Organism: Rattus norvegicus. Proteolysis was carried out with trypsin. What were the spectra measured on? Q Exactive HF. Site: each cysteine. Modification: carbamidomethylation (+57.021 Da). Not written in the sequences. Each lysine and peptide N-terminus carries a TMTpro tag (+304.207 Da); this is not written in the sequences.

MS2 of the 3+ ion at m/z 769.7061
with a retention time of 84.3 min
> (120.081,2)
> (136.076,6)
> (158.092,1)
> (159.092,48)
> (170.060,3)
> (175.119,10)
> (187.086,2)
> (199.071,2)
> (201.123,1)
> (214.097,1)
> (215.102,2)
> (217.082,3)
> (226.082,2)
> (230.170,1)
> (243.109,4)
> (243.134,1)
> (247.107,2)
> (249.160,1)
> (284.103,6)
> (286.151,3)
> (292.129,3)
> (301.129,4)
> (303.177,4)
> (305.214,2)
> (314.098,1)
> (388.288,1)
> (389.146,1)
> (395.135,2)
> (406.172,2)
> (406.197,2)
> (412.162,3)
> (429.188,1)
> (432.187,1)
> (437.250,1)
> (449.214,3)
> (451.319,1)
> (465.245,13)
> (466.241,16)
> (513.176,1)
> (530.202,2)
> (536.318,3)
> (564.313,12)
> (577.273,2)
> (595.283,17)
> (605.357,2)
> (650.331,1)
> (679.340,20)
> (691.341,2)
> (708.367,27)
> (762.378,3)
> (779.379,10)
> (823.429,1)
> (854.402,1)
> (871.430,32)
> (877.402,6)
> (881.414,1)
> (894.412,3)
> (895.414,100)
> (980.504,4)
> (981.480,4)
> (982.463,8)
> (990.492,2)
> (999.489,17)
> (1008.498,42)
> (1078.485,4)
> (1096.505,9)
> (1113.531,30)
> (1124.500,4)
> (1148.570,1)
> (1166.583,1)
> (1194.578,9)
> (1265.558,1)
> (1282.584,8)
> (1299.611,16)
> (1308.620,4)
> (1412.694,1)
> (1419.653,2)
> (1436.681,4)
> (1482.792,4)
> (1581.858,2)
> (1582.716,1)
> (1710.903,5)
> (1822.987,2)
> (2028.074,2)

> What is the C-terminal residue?
Residue: arginine (R).

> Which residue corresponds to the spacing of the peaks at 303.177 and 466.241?
The separation is 163.064, consistent with tyrosine (Y) at residue mass 163.063.

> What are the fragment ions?
y1+	175.119
y2+	303.177
y3+	466.241
y4+	595.283
y5+	708.367
y6+	871.430
y7+	999.489
y8+	1113.531
y9+	1299.611
y10+	1412.694
b1+	465.245
b2+	564.313
b3+	679.340
b5+	895.414
b6+	1008.498
b7+	1194.578
b8+	1308.620
b9+	1436.681
y1-NH3+	158.092
y2-NH3+	286.151
y3-NH3+	449.214
y4-H2O+	577.273
y5-NH3+	691.341
y6-NH3+	854.402
y7-H2O+	981.480
y7-NH3+	982.463
y8-NH3+	1096.505
y9-NH3+	1282.584
b4-H2O+	762.378
b5-H2O+	877.402
b6-H2O+	990.492
b9-NH3+	1419.653
b10-NH3+	1582.716
a1+	437.250
a2+	536.318
a6+	980.504
a7+	1166.583
internal DT-H2O	199.071
internal VD	215.102
internal DT	217.082
internal NQ	243.109
internal LE	243.134
internal QY	292.129
internal WN	301.129
internal NQY	406.172
internal YLE	406.197
internal WNQ	429.188
Y immonium	136.076
W immonium	159.092
cleaved tag	305.214

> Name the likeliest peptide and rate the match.
1. CVDTDIWNQYLEYQR - 99%

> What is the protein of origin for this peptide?
Damage-control phosphatase ARMT1 (Armt1, Q6AYT5), residues 82 to 96 (other genes whose proteins hold it: 1).

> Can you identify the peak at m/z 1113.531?
It is y8+ at m/z 1113.531: the last 8 residues (NQYLEYQR), charge 1+.

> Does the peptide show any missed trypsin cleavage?
There are none.

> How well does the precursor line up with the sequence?
Expected m/z 769.7060; deviation +0.1 ppm.